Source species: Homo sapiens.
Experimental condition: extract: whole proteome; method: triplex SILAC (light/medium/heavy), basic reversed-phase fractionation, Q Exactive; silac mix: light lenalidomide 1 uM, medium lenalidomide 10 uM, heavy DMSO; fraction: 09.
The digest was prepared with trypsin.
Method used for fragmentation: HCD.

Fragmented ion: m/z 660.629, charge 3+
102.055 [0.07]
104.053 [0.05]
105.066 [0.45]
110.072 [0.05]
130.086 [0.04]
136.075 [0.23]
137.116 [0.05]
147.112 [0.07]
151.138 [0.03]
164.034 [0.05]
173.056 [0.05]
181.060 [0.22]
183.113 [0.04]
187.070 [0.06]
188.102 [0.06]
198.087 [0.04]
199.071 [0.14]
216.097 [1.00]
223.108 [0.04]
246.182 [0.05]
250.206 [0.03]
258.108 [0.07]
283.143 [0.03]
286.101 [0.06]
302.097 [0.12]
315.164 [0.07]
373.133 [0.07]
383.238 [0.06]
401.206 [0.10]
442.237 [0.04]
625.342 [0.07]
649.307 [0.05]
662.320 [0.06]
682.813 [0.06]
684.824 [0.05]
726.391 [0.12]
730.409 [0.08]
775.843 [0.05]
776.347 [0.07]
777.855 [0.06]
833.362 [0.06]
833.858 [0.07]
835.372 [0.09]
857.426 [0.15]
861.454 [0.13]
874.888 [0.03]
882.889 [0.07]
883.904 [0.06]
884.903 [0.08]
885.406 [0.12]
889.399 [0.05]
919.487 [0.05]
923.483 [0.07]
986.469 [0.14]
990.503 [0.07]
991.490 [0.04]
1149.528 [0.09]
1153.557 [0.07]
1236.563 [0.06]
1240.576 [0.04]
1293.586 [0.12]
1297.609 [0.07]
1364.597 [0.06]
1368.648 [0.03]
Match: SQVN(+0.98)GEAGSYEMTNQHVK
Chance of being right: 99%
Modifications: deamidation on N4; Elemental formula: C81H126N24O32S; Theoretical neutral mass: 1978.8691 Da; Bond coverage: 14 of 17; Species: Homo sapiens; Observed mass: 1978.865 Da; Stretches of unproven order: S1-Q2, G5-E6, N14-Q15
Fragment matches:
ion	m/z
E immonium	102.055
M immonium	104.053
H immonium	110.072
y(1)-NH3	130.086
Y immonium	136.075
y(1)	147.112
int. N(+0.98)G	173.056
int. GE	187.070
a(2)	188.102
b(2)-H2O	198.087
b(2)-NH3	199.071
b(2)	216.097
y(2)	246.182
int. GEA	258.108
int. N(+0.98)GE	302.097
b(3)	315.164
int. N(+0.98)GEA	373.133
y(3)	383.238
y(5)	625.342
y(12)++	682.813
y(6)	726.391
y(14)++	775.843
y(14)++ M+1	776.347
y(15)++	833.362
y(15)++ M+1	833.858
y(7)	857.426
y(16)++	882.889
y(8)	986.469
y(9)	1149.528
y(10)	1236.563
y(11)	1293.586